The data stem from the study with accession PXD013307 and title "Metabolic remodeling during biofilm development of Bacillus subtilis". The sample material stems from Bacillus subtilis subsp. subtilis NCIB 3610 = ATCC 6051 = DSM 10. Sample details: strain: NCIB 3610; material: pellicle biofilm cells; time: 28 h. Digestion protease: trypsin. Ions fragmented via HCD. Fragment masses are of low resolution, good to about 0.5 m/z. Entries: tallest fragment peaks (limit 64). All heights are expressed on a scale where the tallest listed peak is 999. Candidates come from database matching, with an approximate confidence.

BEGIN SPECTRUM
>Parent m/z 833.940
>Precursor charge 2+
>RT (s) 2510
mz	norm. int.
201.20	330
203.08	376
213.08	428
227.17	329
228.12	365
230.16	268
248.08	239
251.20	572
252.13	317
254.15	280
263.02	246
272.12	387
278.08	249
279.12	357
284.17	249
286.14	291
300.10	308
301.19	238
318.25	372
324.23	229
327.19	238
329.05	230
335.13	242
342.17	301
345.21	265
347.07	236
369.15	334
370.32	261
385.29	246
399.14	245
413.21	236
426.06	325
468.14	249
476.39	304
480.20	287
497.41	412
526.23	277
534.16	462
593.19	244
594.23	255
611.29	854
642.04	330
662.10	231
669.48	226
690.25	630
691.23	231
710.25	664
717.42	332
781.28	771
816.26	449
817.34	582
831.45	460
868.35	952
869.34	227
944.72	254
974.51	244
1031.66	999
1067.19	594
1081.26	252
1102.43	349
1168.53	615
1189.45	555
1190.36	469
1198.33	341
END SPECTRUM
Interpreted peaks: b3 (286.14) | y3 (335.13) | y12 (1168.53)
Candidate: TALNVSGSMTSGLITSK
Posterior probability: 90%
Modified residues: none | Calculated mass: 1665.8607 Da | Matched intensity: 5% | Cleavages seen: 3 of 16 | Taxon: Bacillus subtilis | Precursor neutral mass: 1665.865 Da